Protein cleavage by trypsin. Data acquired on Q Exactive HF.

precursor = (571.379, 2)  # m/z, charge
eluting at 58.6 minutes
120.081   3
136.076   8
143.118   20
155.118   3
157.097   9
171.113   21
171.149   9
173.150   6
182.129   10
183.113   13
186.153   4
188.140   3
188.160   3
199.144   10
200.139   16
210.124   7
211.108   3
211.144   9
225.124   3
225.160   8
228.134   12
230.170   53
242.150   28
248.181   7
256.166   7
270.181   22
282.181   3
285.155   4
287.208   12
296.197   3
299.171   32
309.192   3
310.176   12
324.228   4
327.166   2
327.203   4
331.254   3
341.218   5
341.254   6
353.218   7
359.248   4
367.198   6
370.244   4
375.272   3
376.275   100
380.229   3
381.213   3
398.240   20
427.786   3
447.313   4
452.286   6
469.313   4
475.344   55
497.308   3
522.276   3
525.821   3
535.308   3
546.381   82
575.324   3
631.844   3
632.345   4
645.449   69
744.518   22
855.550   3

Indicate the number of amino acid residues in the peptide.
Number of residues: 9.

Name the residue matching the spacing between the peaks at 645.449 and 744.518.
Gap: 99.069 | Match: valine (V) | Residue mass: 99.068

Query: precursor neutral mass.
Neutral mass = 2 × (m/z − 1.00728) = 1140.743 Da.

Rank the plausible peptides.
VGLQVVAVK[+229.1629] (0.99)

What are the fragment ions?
int. GL-CO: 143.118
b2+: 157.097
int. GL: 171.113
int. VV-CO: 171.149
int. VV: 199.144
int. QV-CO: 200.139
int. QV: 228.134
cleaved tag: 230.170
int. LQ: 242.150
b3+: 270.181
int. GLQ: 299.171
int. QVV: 327.203
int. LQV: 341.218
y1-NH3+: 359.248
a4+: 370.244
y1+: 376.275
b4-H2O+: 380.229
b4-NH3+: 381.213
b4+: 398.240
a5+: 469.313
y2+: 475.344
b5+: 497.308
y3+: 546.381
y4+: 645.449
y5+: 744.518
y6-NH3+: 855.550

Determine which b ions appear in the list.
b2, b3, b4 and b5.

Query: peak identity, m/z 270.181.
m/z 270.181 corresponds to b3+, i.e. the first 3 residues (VGL), charge 1+.